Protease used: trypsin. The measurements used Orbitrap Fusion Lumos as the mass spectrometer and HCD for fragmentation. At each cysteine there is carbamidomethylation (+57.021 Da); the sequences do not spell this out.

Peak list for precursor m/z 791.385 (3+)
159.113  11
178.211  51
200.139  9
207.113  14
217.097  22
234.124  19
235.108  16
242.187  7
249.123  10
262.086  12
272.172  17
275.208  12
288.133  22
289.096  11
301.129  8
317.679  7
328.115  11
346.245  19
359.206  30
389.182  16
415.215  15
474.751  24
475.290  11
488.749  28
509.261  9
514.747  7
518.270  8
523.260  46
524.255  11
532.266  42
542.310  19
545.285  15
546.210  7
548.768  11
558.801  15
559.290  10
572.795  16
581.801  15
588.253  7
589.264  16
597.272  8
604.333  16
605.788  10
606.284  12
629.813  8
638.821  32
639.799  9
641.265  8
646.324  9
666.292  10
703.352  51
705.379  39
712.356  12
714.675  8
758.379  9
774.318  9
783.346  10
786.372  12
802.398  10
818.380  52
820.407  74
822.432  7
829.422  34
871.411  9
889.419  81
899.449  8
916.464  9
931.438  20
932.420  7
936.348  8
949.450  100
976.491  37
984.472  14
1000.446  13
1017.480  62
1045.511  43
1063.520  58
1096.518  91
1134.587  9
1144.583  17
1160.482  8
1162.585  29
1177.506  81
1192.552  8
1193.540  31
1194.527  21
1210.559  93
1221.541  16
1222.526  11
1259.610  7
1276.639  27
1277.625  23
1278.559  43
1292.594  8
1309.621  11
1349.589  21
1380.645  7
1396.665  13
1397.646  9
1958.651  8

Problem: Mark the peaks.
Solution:
- 275.208: y2 +KK
- 346.245: y3 +A
- 475.290: y4 +E
- 604.333: y5 +E
- 705.379: y6 +T
- 820.407: y7 +D
- 949.450: y8 +E
- 1096.518: y9 +F
- 548.768: y9^2
- 1210.559: y10 +N
- 605.788: y10^2
- 1309.621: y11 +V
- 1396.665: y12 +S
- 242.187: b2 +KL
- 542.310: b4 +YH
- 758.379: b6 +SE
- 829.422: b7 +A
- 415.215: b7^2
- 976.491: b8 +F
- 488.749: b8^2
- 1063.520: b9 +S
- 532.266: b9^2
- 1162.585: b10 +V
- 581.801: b10^2
- 1276.639: b11 +N
- 638.821: b11^2
- 712.356: b12^2 +F
- 802.398: y7-H2O
- 931.438: y8-H2O
- 932.420: y8-NH3
- 1192.552: y10-H2O
- 1193.540: y10-NH3
- 597.272: y10-NH3^2
- 1292.594: y11-NH3
- 1045.511: b9-H2O
- 523.260: b9-H2O^2
- 1144.583: b10-H2O
- 572.795: b10-H2O^2
- 1259.610: b11-NH3
- 629.813: b11-H2O^2
- 703.352: b12-H2O^2
- 200.139: internal AK
- 301.129: internal YH
- 606.284: y10^2 isotope

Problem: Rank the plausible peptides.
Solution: KLYHSEAFSVNFEDTEEAKK
Confidence: 0.99
Probably co-isolated: FSATCQADGTWSPR, charge 2, m/z 792.35; its peaks: b2 235.108, y2 272.172, y3 359.206, y4 545.285, y7 818.380, y8 889.419, y9 1017.480, y10 1177.506, y11 1278.559, y12 1349.589